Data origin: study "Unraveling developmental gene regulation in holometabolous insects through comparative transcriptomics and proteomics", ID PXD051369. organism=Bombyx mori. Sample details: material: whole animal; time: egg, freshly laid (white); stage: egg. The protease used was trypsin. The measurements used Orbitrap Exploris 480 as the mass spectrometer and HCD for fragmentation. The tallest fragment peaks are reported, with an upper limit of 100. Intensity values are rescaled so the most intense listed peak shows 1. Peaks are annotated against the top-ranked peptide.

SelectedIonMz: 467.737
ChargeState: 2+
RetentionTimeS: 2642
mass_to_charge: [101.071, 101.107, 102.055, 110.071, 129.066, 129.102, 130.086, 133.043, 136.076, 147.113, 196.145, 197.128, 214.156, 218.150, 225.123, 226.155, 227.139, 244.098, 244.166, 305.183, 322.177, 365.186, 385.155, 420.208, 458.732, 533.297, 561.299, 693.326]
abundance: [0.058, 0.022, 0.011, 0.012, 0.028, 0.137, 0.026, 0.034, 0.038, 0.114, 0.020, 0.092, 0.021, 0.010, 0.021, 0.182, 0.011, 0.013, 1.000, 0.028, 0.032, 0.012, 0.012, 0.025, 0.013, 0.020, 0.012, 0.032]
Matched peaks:
mz,ion
101.071,a1
101.107,imm. K
129.102,y1-H2O
130.086,y1-NH3
133.043,imm. C(cam)
147.113,y1
214.156,a2
225.123,b2-NH3
305.183,y3
385.155,b3-NH3
420.208,y4
458.732,precursor-H2O 2+
533.297,y5
693.326,y6
Best match: QLC[+57.0215]LDGTK
Certainty: almost certain
Lower-ranked matches: none
Mods: carbamidomethylation on C3; Monoisotopic mass: 933.4590 Da; Intensity explained: 28%; Stretches of unproven order: Q1-L2, G6-T7